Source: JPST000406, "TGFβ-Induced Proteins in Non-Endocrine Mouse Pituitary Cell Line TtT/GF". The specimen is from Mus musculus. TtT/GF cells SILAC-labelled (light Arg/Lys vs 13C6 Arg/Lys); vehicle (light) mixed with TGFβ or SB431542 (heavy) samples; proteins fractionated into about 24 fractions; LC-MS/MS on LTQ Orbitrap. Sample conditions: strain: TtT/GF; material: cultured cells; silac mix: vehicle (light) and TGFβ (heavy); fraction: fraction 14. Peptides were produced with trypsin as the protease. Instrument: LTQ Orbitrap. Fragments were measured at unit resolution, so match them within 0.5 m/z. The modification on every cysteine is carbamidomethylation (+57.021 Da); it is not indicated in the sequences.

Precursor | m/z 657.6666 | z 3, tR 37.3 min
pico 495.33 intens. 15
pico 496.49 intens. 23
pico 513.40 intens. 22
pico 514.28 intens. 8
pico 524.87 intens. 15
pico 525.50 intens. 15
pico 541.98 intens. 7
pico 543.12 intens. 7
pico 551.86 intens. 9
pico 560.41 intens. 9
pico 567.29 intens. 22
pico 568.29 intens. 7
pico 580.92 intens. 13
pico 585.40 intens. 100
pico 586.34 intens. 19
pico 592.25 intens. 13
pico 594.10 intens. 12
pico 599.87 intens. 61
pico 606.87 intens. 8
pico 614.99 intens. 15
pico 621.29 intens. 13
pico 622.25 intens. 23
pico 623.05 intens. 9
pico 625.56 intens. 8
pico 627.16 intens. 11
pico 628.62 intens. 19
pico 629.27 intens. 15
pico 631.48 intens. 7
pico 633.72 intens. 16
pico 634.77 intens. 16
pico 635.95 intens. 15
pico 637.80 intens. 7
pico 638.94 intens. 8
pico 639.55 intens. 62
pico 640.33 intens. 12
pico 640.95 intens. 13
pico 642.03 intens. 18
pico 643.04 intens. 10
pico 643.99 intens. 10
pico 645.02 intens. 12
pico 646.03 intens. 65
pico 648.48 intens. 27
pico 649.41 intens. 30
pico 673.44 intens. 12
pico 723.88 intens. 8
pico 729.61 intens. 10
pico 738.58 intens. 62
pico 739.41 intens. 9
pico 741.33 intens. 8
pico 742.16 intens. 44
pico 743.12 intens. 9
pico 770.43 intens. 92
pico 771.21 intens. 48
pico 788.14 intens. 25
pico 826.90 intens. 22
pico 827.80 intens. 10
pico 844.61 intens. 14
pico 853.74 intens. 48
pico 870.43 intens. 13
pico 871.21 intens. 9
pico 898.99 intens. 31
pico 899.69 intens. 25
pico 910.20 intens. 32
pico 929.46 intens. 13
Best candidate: SSGSLGHR(+6.02)PSQEMDVMLK(+6.02) 99%
Formula: C68[13C]12H135N25O28S2; Theoretical neutral mass: 1969.9752 Da; Mass error: +1.4 ppm; Matched intensity: 32%; Bond coverage: 10 of 17; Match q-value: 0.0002; Protein: Centrosomal protein of 170 kDa (Cep170, Q6A065); Location: 460-477; Precursor neutral mass: 1969.978 Da; Residues the ladder does not order: G6-H7, P9-E12, M13-D14, V15-M16
Identified fragments:
592.25 y10^2
599.87 y16^3
673.44 y11^2
738.58 b14^2
742.16 y6
743.12 y6 M+1
770.43 y13^2
826.90 y14^2
853.74 b16^2
870.43 y15^2
898.99 y16^2
910.20 b17^2